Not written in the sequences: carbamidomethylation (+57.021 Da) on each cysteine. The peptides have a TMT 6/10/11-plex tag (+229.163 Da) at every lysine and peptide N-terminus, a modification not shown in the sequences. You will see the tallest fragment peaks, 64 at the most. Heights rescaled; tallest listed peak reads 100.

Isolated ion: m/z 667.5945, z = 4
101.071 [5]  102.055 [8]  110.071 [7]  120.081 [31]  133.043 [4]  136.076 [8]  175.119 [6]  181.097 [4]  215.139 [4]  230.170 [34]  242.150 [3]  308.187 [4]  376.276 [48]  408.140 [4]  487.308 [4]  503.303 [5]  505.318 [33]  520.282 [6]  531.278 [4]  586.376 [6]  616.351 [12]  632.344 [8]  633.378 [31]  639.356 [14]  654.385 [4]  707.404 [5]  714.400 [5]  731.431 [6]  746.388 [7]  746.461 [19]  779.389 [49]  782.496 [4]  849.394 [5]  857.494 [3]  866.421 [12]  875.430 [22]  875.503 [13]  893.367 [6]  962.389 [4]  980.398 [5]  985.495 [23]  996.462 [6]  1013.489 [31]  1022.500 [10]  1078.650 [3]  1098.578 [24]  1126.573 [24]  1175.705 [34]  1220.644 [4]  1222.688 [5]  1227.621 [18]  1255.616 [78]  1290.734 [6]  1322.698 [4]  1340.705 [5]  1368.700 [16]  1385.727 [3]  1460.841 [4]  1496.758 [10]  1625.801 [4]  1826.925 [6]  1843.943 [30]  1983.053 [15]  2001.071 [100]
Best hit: WDSCDSLNGLDPSEKEK, almost certain, 98%
PTMs: only the fixed ones; Molecular formula: C106[13C]12H186N25[15N]3O39S; Calculated monoisotopic mass: 2666.3466 Da; Precursor mass error: +0.8 ppm; Cleavages seen: 9 of 16; From protein: Epidermal growth factor receptor kinase substrate 8-like protein 1 (EPS8L1, Q8TE68); Location: 578-594; Organism: Homo sapiens; Measured neutral mass: 2666.349 Da; Order not fixed by the main ion series: W1-D2, S3-D5, L7-N8, G9-L10, S13-K15
Assigned peaks: 102.055 -> E immonium | 133.043 -> C(cam) immonium | 230.170 -> tag ion | 376.276 -> y1 | 487.308 -> y2-18 | 505.318 -> y2 | 531.278 -> b2 | 893.367 -> b5 | 962.389 -> b6-18 | 980.398 -> b6 | 1078.650 -> y5 | 1175.705 -> y6 | 1290.734 -> y7 | 1460.841 -> y9

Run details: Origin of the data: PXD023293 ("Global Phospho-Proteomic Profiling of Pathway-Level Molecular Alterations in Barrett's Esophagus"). Origin (species): Homo sapiens. Conditions of this sample: material: esophageal biopsy; multiplexed: Barrett's esophagus, paired adjacent normal and non-Barrett's control biopsies. Digestion: trypsin. These spectra were measured on Q Exactive HF-X. Fragments with a clear isotope pattern were recalculated as singly charged ions.